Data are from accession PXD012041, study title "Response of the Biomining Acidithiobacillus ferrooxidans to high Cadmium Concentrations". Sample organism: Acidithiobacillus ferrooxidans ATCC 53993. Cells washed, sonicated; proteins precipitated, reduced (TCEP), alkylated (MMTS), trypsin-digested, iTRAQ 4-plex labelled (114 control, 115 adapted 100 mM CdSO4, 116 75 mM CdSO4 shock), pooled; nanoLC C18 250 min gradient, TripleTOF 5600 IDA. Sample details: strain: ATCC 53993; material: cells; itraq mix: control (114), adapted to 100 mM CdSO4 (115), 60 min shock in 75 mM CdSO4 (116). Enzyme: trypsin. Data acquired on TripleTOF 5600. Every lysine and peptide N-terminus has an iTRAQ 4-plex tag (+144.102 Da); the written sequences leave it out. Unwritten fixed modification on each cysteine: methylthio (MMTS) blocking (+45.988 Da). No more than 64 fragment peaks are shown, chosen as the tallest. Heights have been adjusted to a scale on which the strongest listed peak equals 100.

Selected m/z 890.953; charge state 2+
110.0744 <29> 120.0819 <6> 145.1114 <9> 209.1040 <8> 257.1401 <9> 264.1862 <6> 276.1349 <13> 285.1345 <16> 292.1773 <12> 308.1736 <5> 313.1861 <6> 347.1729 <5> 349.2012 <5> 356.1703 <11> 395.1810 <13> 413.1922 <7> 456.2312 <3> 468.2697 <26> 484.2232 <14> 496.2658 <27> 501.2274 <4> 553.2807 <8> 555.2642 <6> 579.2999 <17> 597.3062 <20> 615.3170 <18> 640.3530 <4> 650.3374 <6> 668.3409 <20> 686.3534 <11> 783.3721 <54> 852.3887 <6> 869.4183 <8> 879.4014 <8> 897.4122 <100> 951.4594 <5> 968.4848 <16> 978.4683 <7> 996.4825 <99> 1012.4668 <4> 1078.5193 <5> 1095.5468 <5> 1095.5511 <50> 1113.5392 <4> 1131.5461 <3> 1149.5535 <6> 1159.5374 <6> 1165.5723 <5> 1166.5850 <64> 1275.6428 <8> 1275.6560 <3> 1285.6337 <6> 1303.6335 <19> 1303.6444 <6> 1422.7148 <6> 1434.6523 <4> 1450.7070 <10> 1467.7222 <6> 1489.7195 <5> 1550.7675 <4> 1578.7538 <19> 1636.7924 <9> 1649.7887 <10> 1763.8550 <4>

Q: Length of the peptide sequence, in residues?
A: A total of 15 residues.

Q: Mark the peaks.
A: 120.0819 imm. F, 264.1862 a1+, 292.1773 b1+, 313.1861 y3-H2O+, 349.2012 b2+, 356.1703 internal-AHF, 468.2697 a3+, 484.2232 internal-AHFQ, 496.2658 b3+, 579.2999 b4-H2O+, 597.3062 b4+, 615.3170 y5+, 640.3530 a5+, 650.3374 b5-H2O+, 668.3409 b5+, 686.3534 y6+, 783.3721 b6+, 869.4183 a7+, 879.4014 b7-H2O+, 897.4122 b7+, 968.4848 a8+, 978.4683 b8-H2O+, 996.4825 b8+, 1078.5193 b9-NH3+, 1095.5511 b9+, 1113.5392 y10+, 1149.5535 b10-NH3+, 1166.5850 b10+, 1275.6428 a11+, 1285.6337 y12+, 1303.6444 b11+, 1422.7148 a12+, 1450.7070 b12+, 1489.7195 y14+, 1550.7675 a13+, 1578.7538 b13+, 1649.7887 b14+

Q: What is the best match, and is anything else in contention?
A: FGFTADNVVAHFQAL
Match probability: 0.99
Next best: -

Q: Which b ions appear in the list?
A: b1, b2, b3, b4, b5, b6, b7, b8, b9, b10, b11, b12, b13 and b14.

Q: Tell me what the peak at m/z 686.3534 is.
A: The peak at m/z 686.3534 is the ion y6+, which here means the last 6 residues (AHFQAL), charge 1+.

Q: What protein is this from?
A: Transketolase (tkt-2, B7JBD0), residues 649 to 663.

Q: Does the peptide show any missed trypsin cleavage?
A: No missed cleavages.